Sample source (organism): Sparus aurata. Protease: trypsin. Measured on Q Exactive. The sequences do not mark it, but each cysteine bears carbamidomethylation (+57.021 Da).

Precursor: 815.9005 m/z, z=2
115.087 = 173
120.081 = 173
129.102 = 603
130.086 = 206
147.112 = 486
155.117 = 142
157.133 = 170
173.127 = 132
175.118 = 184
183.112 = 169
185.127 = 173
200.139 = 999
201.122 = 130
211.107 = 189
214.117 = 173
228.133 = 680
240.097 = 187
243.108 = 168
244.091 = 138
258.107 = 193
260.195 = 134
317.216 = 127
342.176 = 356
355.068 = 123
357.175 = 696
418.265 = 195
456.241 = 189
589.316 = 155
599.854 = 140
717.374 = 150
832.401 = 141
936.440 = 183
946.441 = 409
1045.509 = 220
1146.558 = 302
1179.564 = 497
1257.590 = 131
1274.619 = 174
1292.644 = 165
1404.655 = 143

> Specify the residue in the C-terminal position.
K (lysine).

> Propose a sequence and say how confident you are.
NLEQTVNDQAEEIK, very strong

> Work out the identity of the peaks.
129.10 [y1-H2O], 130.09 [y1-NH3], 147.11 [y1], 173.13 [TV-CO internal], 183.11 [TV-H2O internal], 200.14 [a2], 201.12 [TV internal], 211.11 [b2-NH3], 214.12 [VN internal], 228.13 [b2], 240.10 [EQ-H2O internal], 244.09 [DQ internal], 258.11 [EQ internal], 260.20 [y2], 357.18 [b3], 589.32 [y5], 717.37 [y6], 832.40 [y7], 946.44 [y8], 1045.51 [y9], 1146.56 [y10], 1257.59 [y11-NH3], 1274.62 [y11]